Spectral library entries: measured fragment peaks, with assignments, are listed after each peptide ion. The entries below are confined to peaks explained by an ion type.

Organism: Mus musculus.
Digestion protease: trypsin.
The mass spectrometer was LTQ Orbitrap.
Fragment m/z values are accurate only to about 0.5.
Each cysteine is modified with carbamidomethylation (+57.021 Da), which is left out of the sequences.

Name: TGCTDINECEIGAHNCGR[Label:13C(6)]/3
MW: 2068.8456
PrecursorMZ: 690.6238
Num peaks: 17
319.2 3 b3
512.3 4 y4
535.3 4 b5
590.5 8 y10^2+ or b10^2+
630.2 2 b6-H2O
632.1 12 y16-H2O^3+ or y5-NH3
638.1 51 y16^3+ or b11-H2O^2+
654.5 81 y11^2+
768.4 30 y13^2+
777.5 5 y7
778.4 2 y7 13C
826.2 44 y14^2+
867.6 9 y15-H2O^2+
876.6 100 y15^2+
956.4 16 y16^2+
985.2 4 y17^2+
1180.3 2 b10
Posterior probability: 99%

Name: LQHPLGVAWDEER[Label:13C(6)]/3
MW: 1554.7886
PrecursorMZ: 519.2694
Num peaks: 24
181.2 4 y1
242.2 4 b2
310.3 12 y2
373.3 23 b7^2+
379.2 6 b3
406.3 34 y6^2+
408.7 45 b8^2+
439.3 31 y3
476.3 37 b4
502.0 94 b9^2+
554.3 100 y4
555.4 15 y4 13C
559.5 32 b10^2+
589.4 16 b5 or y10^2+
646.5 5 b6
658.2 20 y11^2+
740.4 97 y5
741.4 27 y5 13C
745.4 46 b7
746.4 20 b7 13C
811.4 37 y6
812.3 6 y6 13C
816.5 51 b8
817.6 21 b8 13C
Posterior probability: 99%

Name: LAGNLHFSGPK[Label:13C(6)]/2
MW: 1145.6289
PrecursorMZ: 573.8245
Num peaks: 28
185.1 2 b2
307.3 5 y3
356.3 3 b4
394.3 13 y4
395.4 3 y4 13C
481.9 100 y9^2+
517.5 45 y10^2+
541.3 24 y5
542.5 4 y5 13C
565.2 79 prec-H2O^2+
589.3 2 b6-NH3
606.4 12 b6
607.4 2 b6 13C
660.4 2 y6-H2O
678.3 54 y6
679.4 15 y6 13C
753.4 8 b7
754.5 3 b7 13C
774.4 4 y7-NH3
791.5 16 y7
792.5 4 y7 13C
822.4 2 b8-H2O
840.4 3 b8
897.5 2 b9
905.5 3 y8
944.6 4 y9-H2O
962.5 15 y9
963.5 6 y9 13C
Posterior probability: 99%